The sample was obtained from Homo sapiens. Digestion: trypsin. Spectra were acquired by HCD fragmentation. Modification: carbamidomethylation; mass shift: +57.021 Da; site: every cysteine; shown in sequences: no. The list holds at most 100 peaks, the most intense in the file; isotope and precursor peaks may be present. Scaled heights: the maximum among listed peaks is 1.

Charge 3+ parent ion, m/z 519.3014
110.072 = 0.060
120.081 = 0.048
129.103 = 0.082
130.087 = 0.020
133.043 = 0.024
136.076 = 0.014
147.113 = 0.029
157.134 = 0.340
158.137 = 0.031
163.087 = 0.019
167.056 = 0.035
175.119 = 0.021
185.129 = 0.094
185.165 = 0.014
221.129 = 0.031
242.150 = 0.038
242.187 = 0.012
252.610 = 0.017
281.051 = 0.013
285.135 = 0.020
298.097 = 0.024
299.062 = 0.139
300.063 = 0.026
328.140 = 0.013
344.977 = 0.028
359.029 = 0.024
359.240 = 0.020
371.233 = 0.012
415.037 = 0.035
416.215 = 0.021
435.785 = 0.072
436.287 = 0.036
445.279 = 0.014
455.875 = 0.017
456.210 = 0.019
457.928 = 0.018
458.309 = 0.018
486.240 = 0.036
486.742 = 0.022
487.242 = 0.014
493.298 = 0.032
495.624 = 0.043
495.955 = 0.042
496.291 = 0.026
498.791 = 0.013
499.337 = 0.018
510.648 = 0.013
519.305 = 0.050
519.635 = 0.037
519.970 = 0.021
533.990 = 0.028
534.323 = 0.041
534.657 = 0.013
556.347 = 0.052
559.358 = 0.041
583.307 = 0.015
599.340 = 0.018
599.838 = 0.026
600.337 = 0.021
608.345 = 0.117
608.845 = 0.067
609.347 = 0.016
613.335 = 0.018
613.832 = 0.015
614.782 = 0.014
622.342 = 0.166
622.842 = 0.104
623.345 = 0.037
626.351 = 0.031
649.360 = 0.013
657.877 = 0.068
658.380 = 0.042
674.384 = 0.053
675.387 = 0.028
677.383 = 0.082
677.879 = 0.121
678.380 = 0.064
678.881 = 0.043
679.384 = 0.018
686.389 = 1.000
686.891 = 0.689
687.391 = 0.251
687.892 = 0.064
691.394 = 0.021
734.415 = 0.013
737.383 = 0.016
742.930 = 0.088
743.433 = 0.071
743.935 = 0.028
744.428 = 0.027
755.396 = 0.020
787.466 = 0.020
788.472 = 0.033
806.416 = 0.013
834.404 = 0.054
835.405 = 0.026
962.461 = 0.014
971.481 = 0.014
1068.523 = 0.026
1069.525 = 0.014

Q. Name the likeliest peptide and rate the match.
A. ALGVTEDRLRGQLK
ID confidence: confident

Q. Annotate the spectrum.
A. 129.103: y1-18, 130.087: y1-17, 147.113: y1, 157.134: a2, 158.137: a2 isotope, 185.129: b2, 242.150: b3, 242.187: y2-18, 371.233: y3-17, 435.785: y7^2, 436.287: y7^2 isotope, 445.279: y4, 457.928: y12^3, 493.298: y8^2, 495.624: y13^3, 495.955: y13^3 isotope, 496.291: y13^3 2nd isotope, 519.305: precursor^3, 519.635: precursor^3 isotope, 519.970: precursor^3 2nd isotope, 599.340: y10-18^2, 608.345: y10^2, 608.845: y10^2 isotope, 609.347: y10^2 2nd isotope, 649.360: y11-17^2, 657.877: y11^2, 658.380: y11^2 isotope, 677.383: y12-18^2, 677.879: y12-17^2, 678.380: y12-17^2 isotope, 678.881: y12-17^2 2nd isotope, 679.384: y12-17^2 3rd isotope, 686.389: y12^2, 686.891: y12^2 isotope, 687.391: y12^2 2nd isotope, 687.892: y12^2 3rd isotope, 734.415: y13-17^2, 742.930: y13^2, 743.433: y13^2 isotope, 743.935: y13^2 2nd isotope